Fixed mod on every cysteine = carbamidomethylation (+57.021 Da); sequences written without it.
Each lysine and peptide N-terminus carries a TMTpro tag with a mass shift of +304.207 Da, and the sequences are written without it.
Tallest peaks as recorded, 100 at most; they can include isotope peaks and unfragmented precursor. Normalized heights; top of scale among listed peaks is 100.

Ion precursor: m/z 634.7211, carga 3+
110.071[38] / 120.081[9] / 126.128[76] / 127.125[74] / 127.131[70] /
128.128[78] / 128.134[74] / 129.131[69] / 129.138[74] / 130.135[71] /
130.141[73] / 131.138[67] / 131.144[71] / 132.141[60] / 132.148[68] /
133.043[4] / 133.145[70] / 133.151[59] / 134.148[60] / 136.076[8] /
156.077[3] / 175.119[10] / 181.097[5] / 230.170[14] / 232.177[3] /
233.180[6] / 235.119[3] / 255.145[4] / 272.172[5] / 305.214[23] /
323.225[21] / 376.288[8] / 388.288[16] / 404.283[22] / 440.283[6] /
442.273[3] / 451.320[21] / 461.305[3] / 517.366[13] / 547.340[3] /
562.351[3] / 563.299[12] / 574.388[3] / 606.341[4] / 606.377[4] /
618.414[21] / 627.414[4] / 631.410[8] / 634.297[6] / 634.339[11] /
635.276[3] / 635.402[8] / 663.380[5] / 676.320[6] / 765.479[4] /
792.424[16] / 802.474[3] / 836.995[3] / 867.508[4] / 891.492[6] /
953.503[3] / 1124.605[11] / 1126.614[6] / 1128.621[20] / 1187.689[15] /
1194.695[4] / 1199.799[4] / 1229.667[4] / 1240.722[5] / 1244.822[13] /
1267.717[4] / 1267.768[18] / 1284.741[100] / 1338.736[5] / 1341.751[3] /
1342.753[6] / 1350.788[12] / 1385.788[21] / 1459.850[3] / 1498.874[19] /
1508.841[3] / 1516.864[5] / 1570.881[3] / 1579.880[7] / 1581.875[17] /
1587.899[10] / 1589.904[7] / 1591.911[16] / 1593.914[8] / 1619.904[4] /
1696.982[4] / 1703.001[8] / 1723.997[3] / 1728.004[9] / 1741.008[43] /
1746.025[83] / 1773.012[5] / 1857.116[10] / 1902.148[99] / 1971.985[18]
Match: VLTPPKPGMTPR
Confidence: secure
Molecular formula: C74[13C]14H150N18[15N]4O21S
Theoretical neutral mass: 1901.1418 Da
Precursor mass error: -0.2 ppm
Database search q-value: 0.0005
Source protein: F-box/WD repeat-containing protein 9 (Fbxw9, A6IY33)
Ion assignments:
reporter ion	126.128
reporter ion	127.125
reporter ion	127.131
reporter ion	128.128
reporter ion	128.134
reporter ion	129.131
reporter ion	129.138
reporter ion	130.135
reporter ion	130.141
reporter ion	131.138
reporter ion	131.144
reporter ion	132.141
reporter ion	132.148
reporter ion	133.145
reporter ion	133.151
reporter ion	134.148
y1+	175.119
y2-NH3+	255.145
y2+	272.172
cleaved tag	305.214
a1+	376.288
b1+	404.283
b2+	517.366
b3+	618.414
internal-PPK	627.414
b9++	765.479
y8+	1187.689
b6+	1244.822
y9-NH3+	1267.717
y9+	1284.741
y10+	1385.788
y11+	1498.874
p+	1902.148

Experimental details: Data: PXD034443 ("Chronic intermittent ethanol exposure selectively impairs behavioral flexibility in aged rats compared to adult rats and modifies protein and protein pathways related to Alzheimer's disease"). The analysed material came from Rattus norvegicus. Conditions of this sample: material: hippocampus; time: young adult (8 weeks old at start); tmt mix: ethanol gavage and water gavage rats; fraction: 22. The enzyme used for digestion was trypsin. Instrument: Q Exactive HF.